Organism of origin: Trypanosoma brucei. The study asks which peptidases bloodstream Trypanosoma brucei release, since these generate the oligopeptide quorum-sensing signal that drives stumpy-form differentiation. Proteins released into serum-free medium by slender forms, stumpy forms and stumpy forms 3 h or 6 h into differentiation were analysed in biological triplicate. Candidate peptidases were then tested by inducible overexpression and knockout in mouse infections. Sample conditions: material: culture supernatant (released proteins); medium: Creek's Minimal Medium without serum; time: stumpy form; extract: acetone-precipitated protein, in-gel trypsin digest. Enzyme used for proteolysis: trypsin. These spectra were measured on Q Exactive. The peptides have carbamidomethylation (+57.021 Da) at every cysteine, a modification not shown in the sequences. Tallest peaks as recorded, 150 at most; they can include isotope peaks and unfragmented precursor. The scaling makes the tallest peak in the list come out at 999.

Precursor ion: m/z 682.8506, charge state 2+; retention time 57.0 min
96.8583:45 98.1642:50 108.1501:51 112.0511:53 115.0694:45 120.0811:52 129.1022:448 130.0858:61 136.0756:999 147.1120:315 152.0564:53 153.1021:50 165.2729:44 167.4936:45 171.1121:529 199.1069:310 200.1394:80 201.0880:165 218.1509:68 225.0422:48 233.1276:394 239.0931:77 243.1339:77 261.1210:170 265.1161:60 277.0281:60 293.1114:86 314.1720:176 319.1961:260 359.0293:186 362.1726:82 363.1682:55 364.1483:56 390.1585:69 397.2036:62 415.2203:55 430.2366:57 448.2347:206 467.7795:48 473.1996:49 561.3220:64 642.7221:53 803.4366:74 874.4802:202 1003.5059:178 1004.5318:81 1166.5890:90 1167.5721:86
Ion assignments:
147.11,y1 +K
218.15,y2 +A
319.20,y3 +T
448.23,y4 +E
561.32,y5 +I
803.44,y7 +EL
874.48,y8 +A
1166.59,y10 +YE
199.11,b2 +TP
362.17,b3 +Y
129.10,y1-H2O
130.09,y1-NH3
200.14,y2-H2O
473.20,b4-H2O
171.11,a2
201.09,int EA
233.13,int PY-CO
243.13,int EL
261.12,int PY
265.12,int YE-CO
293.11,int YE
314.17,int AEL
364.15,int YEA
415.22,int IETA
136.08,immonium Y
Likeliest peptide: TPYEAELIETAK
Estimated confidence: firm
PTMs: none
Formula: C61H97N13O22
Calculated monoisotopic mass: 1363.6871 Da
Matched intensity: 77%
Bonds covered: 9 of 11
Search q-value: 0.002
Order taken from the database: T1-P2, E6-L7